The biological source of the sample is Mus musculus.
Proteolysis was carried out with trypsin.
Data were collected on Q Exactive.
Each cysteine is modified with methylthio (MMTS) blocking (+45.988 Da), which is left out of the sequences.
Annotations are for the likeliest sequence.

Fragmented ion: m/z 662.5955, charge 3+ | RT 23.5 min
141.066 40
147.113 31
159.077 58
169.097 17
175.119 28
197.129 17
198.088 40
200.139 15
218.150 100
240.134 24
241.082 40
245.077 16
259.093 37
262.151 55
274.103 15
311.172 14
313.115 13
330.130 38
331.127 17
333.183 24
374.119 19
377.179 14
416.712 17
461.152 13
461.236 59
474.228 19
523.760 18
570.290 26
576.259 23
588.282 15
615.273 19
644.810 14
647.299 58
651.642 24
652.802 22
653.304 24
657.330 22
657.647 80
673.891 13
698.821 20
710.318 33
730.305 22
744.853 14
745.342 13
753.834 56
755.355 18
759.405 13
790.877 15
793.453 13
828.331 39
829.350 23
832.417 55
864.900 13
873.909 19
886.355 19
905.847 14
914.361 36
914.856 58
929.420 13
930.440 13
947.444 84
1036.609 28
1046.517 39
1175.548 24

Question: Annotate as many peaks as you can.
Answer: 147.113 [y1 +K]; 218.150 [y2 +A]; 461.236 [y5 +GAD]; 576.259 [y6 +D]; 647.299 [y7 +A]; 832.417 [y9 +GK]; 416.712 [y9^2]; 947.444 [y10 +D]; 474.228 [y10^2]; 1046.517 [y11 +V]; 523.760 [y11^2]; 1175.548 [y12 +E]; 588.282 [y12^2]; 652.802 [y13^2 +E]; 710.318 [y14^2 +D]; 753.834 [y15^2 +S]; 828.331 [y16^2 +C]; 914.361 [y18^2 +GD]; 159.077 [b2 +GT]; 331.127 [b4 +GD]; 200.139 [y2-18]; 905.847 [y18-17^2]; 141.066 [b2-18]; 198.088 [b3-18]; 313.115 [b4-18]; 241.082 [int. EE-18]; 245.077 [int. DE]; 259.093 [int. EE]; 274.103 [int. TGD]; 374.119 [int. DEE]; 461.152 [int. SDEE]; 653.304 [y13^2 iso1]; 914.856 [y18^2 iso1]

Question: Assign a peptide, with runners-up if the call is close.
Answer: GTGDCSDEEVDGKADGADAK [0.99]

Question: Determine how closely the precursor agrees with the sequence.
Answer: The mass error is +1.0 ppm, as the calculated m/z is 662.5948.

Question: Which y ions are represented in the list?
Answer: y1, y2, y5, y6, y7, y9, y10, y11, y12, y13, y14, y15, y16 and y18.

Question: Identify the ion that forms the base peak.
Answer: The peak at m/z 218.150 is the ion y2, which here means the last 2 residues (AK), charge 1+.